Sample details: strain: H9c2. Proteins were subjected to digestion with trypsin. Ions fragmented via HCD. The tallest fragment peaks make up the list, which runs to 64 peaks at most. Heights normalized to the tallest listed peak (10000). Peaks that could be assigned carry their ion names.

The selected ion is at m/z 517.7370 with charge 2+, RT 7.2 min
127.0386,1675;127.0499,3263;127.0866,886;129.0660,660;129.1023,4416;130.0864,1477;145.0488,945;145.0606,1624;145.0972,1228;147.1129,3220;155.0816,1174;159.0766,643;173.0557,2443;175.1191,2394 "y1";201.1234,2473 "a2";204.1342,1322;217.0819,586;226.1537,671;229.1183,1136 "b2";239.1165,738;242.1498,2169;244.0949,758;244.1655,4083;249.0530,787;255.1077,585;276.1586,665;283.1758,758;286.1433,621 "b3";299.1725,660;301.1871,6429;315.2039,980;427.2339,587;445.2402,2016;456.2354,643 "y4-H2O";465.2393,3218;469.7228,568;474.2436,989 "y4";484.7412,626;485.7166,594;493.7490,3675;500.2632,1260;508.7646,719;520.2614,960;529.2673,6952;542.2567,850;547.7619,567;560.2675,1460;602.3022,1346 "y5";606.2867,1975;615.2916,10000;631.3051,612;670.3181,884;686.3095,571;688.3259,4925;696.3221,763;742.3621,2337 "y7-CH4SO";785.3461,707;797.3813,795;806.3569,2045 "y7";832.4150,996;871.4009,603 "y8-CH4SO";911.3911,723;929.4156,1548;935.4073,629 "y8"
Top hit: VEGM[+15.9949]QNQGR (confidence 0.90)
Formula: C39H67N15O16S
Calculated mass: 1033.4611 Da
Precursor mass error: -1.6 ppm
Explained intensity: 14%
Neutral mass: 1033.459 Da